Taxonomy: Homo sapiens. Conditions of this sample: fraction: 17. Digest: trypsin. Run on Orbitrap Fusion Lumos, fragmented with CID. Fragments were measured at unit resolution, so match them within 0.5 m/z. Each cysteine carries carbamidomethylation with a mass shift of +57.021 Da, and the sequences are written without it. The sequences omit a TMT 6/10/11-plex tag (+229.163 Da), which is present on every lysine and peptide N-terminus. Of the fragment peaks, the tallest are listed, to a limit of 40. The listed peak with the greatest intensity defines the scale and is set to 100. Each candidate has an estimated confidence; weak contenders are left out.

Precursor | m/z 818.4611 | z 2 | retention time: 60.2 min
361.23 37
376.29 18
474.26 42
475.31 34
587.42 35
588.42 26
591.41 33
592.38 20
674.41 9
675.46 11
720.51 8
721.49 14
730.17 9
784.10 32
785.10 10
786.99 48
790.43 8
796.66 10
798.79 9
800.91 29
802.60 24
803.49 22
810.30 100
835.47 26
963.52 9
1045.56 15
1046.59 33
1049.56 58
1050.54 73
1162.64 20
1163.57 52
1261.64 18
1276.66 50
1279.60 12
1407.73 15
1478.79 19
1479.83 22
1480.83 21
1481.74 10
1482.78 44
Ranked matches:
1. MLLSQNESQK [99%]
Modified residues: only the fixed ones
Elemental formula: C64[13C]8H124N16[15N]2O22S
Intensity explained: 37%
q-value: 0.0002
From protein: UPF0711 protein C18orf21 (C18orf21, Q32NC0)
Position in protein: 192-201
Precursor neutral mass: 1634.908 Da
Stretches of unproven order: S8-Q9
Assigned peaks: {"376.29": "y1 +K", "591.41": "y3 +SQ", "720.51": "y4 +E", "1049.56": "y7 +SQN", "1162.64": "y8 +L", "361.23": "b1 +M", "474.26": "b2 +L", "587.42": "b3 +L", "674.41": "b4 +S", "802.60": "b5 +Q", "1045.56": "b7 +NE", "810.30": "parent-NH3++"}